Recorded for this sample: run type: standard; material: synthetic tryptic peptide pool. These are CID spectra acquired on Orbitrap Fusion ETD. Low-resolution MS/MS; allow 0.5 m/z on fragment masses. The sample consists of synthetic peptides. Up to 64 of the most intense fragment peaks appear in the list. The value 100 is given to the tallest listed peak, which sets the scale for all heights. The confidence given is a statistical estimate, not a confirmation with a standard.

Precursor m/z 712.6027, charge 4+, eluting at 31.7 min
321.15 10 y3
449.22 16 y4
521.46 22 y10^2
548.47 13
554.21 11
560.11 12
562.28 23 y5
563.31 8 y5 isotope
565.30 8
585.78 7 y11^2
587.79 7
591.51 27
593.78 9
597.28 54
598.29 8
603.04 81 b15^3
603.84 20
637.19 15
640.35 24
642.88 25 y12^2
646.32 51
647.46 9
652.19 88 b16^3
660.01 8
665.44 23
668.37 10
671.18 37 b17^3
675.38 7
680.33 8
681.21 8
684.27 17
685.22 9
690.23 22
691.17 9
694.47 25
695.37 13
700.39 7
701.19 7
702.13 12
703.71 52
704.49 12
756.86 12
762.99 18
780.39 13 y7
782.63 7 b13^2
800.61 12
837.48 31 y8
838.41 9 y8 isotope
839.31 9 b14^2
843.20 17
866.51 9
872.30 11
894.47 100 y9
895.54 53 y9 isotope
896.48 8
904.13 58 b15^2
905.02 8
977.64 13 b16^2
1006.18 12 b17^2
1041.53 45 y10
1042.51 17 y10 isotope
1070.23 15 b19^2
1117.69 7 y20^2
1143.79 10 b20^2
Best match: HLIIHTGEKPYNC(+57.02)NEFGGAFIQSSK
Confidence: high
PTMs: carbamidomethylation on C13; Chemical formula: C127H191N35O38S; Calculated monoisotopic mass: 2846.3810 Da; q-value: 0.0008